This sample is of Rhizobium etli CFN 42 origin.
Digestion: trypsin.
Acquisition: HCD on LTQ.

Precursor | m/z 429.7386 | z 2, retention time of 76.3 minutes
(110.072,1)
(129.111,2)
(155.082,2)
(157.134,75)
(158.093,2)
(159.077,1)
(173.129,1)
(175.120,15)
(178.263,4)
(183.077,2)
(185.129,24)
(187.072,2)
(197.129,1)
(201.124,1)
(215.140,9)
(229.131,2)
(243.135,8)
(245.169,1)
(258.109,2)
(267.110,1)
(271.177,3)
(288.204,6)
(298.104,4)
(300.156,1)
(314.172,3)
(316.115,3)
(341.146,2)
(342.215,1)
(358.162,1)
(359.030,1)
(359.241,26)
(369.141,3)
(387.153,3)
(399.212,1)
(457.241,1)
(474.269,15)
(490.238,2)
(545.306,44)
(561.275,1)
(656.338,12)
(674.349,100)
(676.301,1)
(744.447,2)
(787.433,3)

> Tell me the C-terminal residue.
Residue: arginine (R).

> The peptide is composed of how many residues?
It has 8 residues.

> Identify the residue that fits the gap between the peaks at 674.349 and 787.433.
That is a gap of 113.084, so it matches leucine or isoleucine (L/I) (residue mass 113.084).

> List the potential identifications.
1) ALEGEIAR | 98%

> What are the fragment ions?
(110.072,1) ?
(129.111,2) ?
(155.082,2) ?
(157.134,75) a2
(158.093,2) y1-NH3
(159.077,1) int. EG-CO
(173.129,1) ?
(175.120,15) y1
(178.263,4) ?
(183.077,2) ?
(185.129,24) b2
(187.072,2) int. EG
(197.129,1) ?
(201.124,1) ?
(215.140,9) int. LE-CO
(229.131,2) y2-NH3
(243.135,8) int. LE
(245.169,1) ?
(258.109,2) ?
(267.110,1) ?
(271.177,3) ?
(288.204,6) ?
(298.104,4) int. EGE-H2O
(300.156,1) int. LEG
(314.172,3) b3
(316.115,3) int. EGE
(341.146,2) ?
(342.215,1) y3-NH3
(358.162,1) ?
(359.030,1) ?
(359.241,26) y3
(369.141,3) ?
(387.153,3) ?
(399.212,1) ?
(457.241,1) ?
(474.269,15) ?
(490.238,2) ?
(545.306,44) y5
(561.275,1) ?
(656.338,12) y6-H2O
(674.349,100) y6
(676.301,1) ?
(744.447,2) ?
(787.433,3) y7

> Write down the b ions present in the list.
b2 and b3.